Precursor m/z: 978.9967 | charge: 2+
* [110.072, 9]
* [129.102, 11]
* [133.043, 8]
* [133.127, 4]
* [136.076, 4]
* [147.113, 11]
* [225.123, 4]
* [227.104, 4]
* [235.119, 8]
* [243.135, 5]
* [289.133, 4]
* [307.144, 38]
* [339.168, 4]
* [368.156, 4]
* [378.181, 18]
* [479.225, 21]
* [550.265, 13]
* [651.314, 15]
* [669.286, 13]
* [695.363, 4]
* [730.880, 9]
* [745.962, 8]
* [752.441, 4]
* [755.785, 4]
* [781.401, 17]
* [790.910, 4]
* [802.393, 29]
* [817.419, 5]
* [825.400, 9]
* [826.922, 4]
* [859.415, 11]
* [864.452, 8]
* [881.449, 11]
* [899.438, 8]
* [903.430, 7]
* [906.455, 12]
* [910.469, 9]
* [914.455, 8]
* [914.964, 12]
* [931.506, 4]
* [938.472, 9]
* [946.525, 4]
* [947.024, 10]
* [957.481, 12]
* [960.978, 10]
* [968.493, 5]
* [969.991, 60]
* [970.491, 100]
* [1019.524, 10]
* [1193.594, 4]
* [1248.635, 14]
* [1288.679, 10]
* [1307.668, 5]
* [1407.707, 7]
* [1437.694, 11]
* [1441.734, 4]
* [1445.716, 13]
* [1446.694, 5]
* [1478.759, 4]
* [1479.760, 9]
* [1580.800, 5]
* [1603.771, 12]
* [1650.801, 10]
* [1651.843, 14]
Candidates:
* ETHSVDRLPSALTATAC(+57.02)K: confident, 99%
PTMs: carbamidomethylation on C17
Elemental formula: C81H137N25O29S
Bonds covered: 10 of 17
Taxon: Homo sapiens
Order not fixed by the main ion series: E1-H3, S4-D6, R7-L8, P9-A11
Assignments: imm H = 110.072 | y1-H2O = 129.102 | imm C(cam) = 133.043 | y1 = 147.113 | y2-H2O = 289.133 | y2 = 307.144 | b3 = 368.156 | y3 = 378.181 | y4 = 479.225 | y5 = 550.265 | y6 = 651.314 | b6 = 669.286 | b13-H2O 2+ = 695.363 | b14-H2O 2+ = 730.880 | b15-H2O 2+ = 781.401 | y8-H2O = 817.419 | a8 = 910.469 | b8 = 938.472 | precursor-H2O 2+ = 969.991 | precursor-NH3 2+ = 970.491 | y10 = 1019.524 | b11 = 1193.594 | b13 = 1407.707 | b14 = 1478.759

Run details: Biological source: Homo sapiens. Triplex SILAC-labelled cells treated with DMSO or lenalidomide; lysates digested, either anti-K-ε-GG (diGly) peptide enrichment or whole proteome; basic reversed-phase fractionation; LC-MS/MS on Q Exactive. The sample: extract: whole proteome; method: triplex SILAC (light/medium/heavy), basic reversed-phase fractionation, Q Exactive; silac mix: light DMSO, medium lenalidomide 1 uM, heavy lenalidomide 10 uM; fraction: 05. Protease for the digest: trypsin. Fragmentation technique: HCD.